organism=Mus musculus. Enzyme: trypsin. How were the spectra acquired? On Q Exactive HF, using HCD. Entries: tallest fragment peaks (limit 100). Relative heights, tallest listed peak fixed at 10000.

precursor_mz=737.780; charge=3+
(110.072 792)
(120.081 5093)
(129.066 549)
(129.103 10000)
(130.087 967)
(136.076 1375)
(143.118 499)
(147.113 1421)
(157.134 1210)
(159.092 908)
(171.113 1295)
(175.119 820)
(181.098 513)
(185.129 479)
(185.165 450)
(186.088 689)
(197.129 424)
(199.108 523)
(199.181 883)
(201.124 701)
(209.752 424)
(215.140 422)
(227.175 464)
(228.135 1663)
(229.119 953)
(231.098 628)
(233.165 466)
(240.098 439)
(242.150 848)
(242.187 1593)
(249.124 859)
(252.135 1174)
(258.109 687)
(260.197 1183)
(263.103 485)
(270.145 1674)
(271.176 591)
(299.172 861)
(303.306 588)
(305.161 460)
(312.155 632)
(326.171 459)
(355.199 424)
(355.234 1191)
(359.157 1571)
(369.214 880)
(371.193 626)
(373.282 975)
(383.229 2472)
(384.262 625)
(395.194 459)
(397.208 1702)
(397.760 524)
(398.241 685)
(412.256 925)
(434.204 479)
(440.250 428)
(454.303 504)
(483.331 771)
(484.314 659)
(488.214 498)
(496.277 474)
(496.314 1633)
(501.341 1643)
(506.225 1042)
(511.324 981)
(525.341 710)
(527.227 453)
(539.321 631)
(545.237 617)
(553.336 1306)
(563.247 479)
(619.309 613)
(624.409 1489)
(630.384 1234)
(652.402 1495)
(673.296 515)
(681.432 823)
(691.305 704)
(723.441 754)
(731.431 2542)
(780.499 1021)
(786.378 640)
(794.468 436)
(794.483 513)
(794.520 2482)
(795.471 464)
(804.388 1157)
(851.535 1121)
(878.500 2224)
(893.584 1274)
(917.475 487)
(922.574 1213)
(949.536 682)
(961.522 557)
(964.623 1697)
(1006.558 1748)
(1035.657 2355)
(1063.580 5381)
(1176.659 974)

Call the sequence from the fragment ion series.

Precursor m/z 737.780, charge 3+, neutral mass 2210.318 Da.

From the C-terminus, the y series, with water plus one proton (19.018) as its origin:
y1 147.113: +128.095 = K
y2 260.197: +113.084 = L/I
y3 373.282: +113.085 = L/I
y4 501.341: +128.059 = Q
y5 630.384: +129.043 = E
y6 731.431: +101.047 = T
y7 878.500: +147.069 = F
y8 949.536: +71.036 = A
y9 1006.558: +57.022 = G
y10 1063.580: +57.022 = G
y11 1176.659: +113.079 = L/I
Final y -> MH+: 1034.67 = a gap, not read here

b series (read from the N-terminus; start 1.007, a proton):
b2 242.187: +241.180 = tentatively K + L/I, order unknown
b? 511.324: +269.137 = a gap, not read here
b? 624.409: +113.085 = L/I
b? 794.520: +170.111 = tentatively A + V, or G + L/I, order unknown
b? 893.584: +99.064 = V
b? 964.623: +71.039 = A
b? 1035.657: +71.034 = A

What the steps support is [241.180 Da][269.137 Da]L[170.111 Da]VAALGGAFTEQLLK; they leave the rest open. L stands for leucine or isoleucine, which have the same mass.

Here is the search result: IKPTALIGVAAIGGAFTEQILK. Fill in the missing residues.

IK accounts for the 241.180 gap (calc. 241.179).
PTA accounts for the 269.137 gap (calc. 269.138).
IG accounts for the 170.111 gap (calc. 170.106).
Total: 2210.304 Da calculated, 2210.318 Da from the precursor.

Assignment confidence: 99%
Matched peaks: y1 = 147.113, y2 = 260.197, y3 = 373.282, y4 = 501.341, y5 = 630.384, y6 = 731.431, y7 = 878.500, y8 = 949.536, y9 = 1006.558, y10 = 1063.580, y11 = 1176.659, y16^2+ = 794.468, b2 = 242.187, b5 = 511.324, b6 = 624.409, b8 = 794.520, b8^2+ = 397.760, b9 = 893.584, b10 = 964.623, b11 = 1035.657, y1-H2O = 129.103, y1-NH3 = 130.087, y4-H2O = 483.331, y4-NH3 = 484.314, internal GGA = 186.088, internal GVA = 228.135, internal VAA = 242.150, internal PTA-H2O = 252.135, internal PTA = 270.145, internal GVAA = 299.172, internal QIL = 355.234, internal TEQ = 359.157, internal EQI = 371.193, internal PTAL = 383.229, internal KPTA = 398.241, internal PTALI = 496.314, internal FTEQ = 506.225, internal PTALIG = 553.336, imm F = 120.081